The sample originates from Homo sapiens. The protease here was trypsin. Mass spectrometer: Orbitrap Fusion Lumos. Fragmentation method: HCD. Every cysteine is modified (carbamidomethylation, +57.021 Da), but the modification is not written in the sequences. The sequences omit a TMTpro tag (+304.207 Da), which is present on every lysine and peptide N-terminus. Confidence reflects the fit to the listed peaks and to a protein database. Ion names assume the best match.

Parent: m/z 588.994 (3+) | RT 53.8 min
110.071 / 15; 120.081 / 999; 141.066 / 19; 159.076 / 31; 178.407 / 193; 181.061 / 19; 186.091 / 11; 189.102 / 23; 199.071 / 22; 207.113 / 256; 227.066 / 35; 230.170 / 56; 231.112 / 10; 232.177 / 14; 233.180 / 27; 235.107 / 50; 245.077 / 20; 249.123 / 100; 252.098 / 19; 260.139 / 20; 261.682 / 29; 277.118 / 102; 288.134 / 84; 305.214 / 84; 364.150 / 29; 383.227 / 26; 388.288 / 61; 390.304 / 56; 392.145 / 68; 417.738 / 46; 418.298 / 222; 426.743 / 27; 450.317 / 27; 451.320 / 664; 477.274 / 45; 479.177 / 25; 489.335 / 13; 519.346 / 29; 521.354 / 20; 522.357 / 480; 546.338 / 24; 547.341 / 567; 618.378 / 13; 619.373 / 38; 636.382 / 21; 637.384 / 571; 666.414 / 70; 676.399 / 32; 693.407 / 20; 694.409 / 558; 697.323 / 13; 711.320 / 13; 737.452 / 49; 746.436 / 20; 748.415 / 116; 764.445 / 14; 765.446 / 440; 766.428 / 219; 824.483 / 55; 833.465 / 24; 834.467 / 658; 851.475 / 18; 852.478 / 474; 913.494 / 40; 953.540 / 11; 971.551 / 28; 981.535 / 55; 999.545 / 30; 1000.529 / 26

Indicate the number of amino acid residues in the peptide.
The peptide has 10 residues.

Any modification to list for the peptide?
No modification to report.

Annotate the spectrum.
451.320: y1 | 522.357: y2 | 261.682: y2++ | 637.384: y3 | 766.428: y4 | 913.494: y5 | 1000.529: y6 | 418.298: b1 | 547.341: b2 | 694.409: b3 | 765.446: b4 | 852.478: b5 | 999.545: b6 | 619.373: y3-H2O | 748.415: y4-H2O | 676.399: b3-H2O | 834.467: b5-H2O | 981.535: b6-H2O | 390.304: a1 | 519.346: a2 | 666.414: a3 | 737.452: a4 | 824.483: a5 | 971.551: a6 | 141.066: int(AS-H2O) | 159.076: int(AS) | 207.113: int(SF-CO) | 227.066: int(ED-H2O) | 235.107: int(SF) | 245.077: int(ED) | 249.123: int(EF-CO) | 277.118: int(EF) | 364.150: int(SFE) | 392.145: int(FED) | 479.177: int(SFED) | 120.081: Imm-F | 305.214: cleaved tag

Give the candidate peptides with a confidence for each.
IEFASFEDAK (confidence 0.99)

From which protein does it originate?
Nucleolin (NCL, P19338), residues 528 to 537.